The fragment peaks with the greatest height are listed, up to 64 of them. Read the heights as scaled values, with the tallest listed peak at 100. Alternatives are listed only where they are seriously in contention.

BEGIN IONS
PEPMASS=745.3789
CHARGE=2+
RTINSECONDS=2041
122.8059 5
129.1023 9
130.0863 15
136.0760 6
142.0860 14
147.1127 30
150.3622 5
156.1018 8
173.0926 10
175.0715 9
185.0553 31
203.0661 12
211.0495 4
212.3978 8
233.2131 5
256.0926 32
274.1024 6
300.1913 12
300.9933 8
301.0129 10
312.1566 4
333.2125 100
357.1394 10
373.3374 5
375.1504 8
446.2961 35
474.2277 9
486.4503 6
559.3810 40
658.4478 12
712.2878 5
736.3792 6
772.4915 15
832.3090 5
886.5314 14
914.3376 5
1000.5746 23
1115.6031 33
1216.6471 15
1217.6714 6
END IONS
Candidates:
#1 DSATDNNNVLIK(cm)K (0.75)
#2 anything else (0.25)
Neutral mass: 1488.743 Da
Annotation: y1-H2O = 129.1023, y1-NH3 = 130.0863, y1 = 147.1127, internal AT = 173.0926, a2 = 175.0715, b2-H2O = 185.0553, b2 = 203.0661, b3-H2O = 256.0926, b3 = 274.1024, internal IK(cm) = 300.1913, y2 = 333.2125, b4-H2O = 357.1394, b4 = 375.1504, y3 = 446.2961, y4 = 559.3810, y5 = 658.4478, y6 = 772.4915, b8 = 832.3090, y7 = 886.5314, y8 = 1000.5746, y9 = 1115.6031, y10 = 1216.6471

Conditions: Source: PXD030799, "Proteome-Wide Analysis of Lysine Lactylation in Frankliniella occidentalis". Organism: Frankliniella sp. BIOUG14947-G11. The sample: material: whole insect; extract: anti-lactyllysine immunoaffinity enrichment. Enzyme used for proteolysis: trypsin. The spectra come from Q Exactive HF, and fragmentation was by HCD.